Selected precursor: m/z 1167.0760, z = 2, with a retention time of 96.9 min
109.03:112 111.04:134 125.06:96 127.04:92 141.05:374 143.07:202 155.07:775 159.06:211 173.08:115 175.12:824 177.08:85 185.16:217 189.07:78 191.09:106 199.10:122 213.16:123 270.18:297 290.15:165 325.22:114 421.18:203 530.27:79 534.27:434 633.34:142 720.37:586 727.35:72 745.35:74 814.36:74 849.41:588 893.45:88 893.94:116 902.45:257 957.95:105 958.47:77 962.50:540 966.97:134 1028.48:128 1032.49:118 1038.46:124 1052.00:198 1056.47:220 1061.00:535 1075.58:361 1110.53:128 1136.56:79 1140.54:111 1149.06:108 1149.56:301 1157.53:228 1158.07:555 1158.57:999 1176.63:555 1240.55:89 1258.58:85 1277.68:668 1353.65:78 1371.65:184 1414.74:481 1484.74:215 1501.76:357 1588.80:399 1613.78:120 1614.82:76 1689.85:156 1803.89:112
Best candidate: LVGMENTSSHTTLIESVLMDR 0.99
Molecular formula: C97H165N27O35S2; Intensity explained: 78%; Bonds covered: 20 of 20; From protein: Calicin (CCIN, Q13939); Organism: Homo sapiens; Measured neutral mass: 2332.137 Da; Order not shown by the fragments: none
Fragment matches:
109.03 112 unassigned
111.04 134 unassigned
125.06 96 unassigned
127.04 92 unassigned
141.05 374 unassigned
143.07 202 unassigned
155.07 775 unassigned
159.06 211 unassigned
173.08 115 unassigned
175.12 824 y1
177.08 85 unassigned
185.16 217 a2
189.07 78 internal GM
191.09 106 unassigned
199.10 122 unassigned
213.16 123 b2
270.18 297 b3
290.15 165 y2
325.22 114 unassigned
421.18 203 y3
530.27 79 unassigned
534.27 434 y4
633.34 142 y5
720.37 586 y6
727.35 72 b7-H2O
745.35 74 b7
814.36 74 unassigned
849.41 588 y7
893.45 88 y16-H2O^2+
893.94 116 y16-H2O^2+ M+1
902.45 257 y16^2+
957.95 105 y17-H2O^2+
958.47 77 unassigned
962.50 540 y8
966.97 134 y17^2+
1028.48 128 a10
1032.49 118 y18^2+
1038.46 124 b10-H2O
1052.00 198 y19-H2O^2+
1056.47 220 b10
1061.00 535 y19^2+
1075.58 361 y9
1110.53 128 y20^2+
1136.56 79 unassigned
1140.54 111 unassigned
1149.06 108 unassigned
1149.56 301 unassigned
1157.53 228 b11
1158.07 555 precursor-H2O^2+
1158.57 999 precursor-NH3^2+
1176.63 555 y10
1240.55 89 b12-H2O
1258.58 85 b12
1277.68 668 y11
1353.65 78 b13-H2O
1371.65 184 b13
1414.74 481 y12
1484.74 215 b14
1501.76 357 y13
1588.80 399 y14
1613.78 120 b15
1614.82 76 unassigned
1689.85 156 y15
1803.89 112 y16

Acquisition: Organism of origin: Homo sapiens. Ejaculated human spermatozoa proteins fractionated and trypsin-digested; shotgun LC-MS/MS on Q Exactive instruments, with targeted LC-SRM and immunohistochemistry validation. Sample conditions: material: ejaculated spermatozoa. Protease: trypsin. For these spectra the fragmentation method was HCD.